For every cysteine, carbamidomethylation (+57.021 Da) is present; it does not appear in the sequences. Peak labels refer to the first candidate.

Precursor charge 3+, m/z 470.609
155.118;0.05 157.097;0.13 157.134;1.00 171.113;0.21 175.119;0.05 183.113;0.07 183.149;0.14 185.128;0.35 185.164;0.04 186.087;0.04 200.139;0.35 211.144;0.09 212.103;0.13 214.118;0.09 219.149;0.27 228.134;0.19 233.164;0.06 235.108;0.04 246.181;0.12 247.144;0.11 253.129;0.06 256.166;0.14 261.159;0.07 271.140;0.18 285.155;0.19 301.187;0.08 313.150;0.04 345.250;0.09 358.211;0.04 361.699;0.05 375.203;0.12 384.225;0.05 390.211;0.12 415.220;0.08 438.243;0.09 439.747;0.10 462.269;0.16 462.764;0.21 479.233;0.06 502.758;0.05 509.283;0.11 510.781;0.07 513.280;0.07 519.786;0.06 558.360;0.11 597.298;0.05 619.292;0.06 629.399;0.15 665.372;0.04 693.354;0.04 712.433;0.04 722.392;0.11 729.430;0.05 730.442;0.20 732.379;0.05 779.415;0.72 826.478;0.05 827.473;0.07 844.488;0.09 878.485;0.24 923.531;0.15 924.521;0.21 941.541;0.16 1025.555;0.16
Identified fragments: y(2) (246.181) | y(3) (345.250) | y(5) (558.360) | y(6) (629.399) | y(7) (730.442) | y(8) (844.488) | y(9) (941.541) | b(2) (185.128) | b(3) (256.166) | y(7)-H2O (712.433) | y(8)-H2O (826.478) | y(9)-H2O (923.531) | y(9)-NH3 (924.521) | y(9)-H2O++ (462.269) | y(9)-NH3++ (462.764) | y(10)-NH3++ (519.786) | a(2) (157.134) | int AVN (285.155) | int PNT (313.150) | int ANVV (384.225) | int PNTANV (597.298)
Candidate: AIAVNPNTANVVVK [confident, 99%]
Formula: C62H108N18O19 | Backbone bonds with an ion: 9 of 13 | Protein match: Uncharacterized protein aq_142 (aq_142, O66537) | Residues: 97-110 | Observed mass: 1408.805 Da | Residues whose order the peaks leave open: A1-I2, V4-N5, N10-V11, V13-K14

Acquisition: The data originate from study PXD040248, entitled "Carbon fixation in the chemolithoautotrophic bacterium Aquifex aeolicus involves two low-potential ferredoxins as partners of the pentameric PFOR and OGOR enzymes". The origin of the sample is Aquifex aeolicus. Experimental condition: strain: VF5; material: cells; medium: SME mineral medium with thiosulfate under H2/CO2; time: late exponential phase; extract: total protein extract (5% SDS), S-Trap digestion. The peptides result from digestion with trypsin. Data were collected with HCD fragmentation on Q Exactive.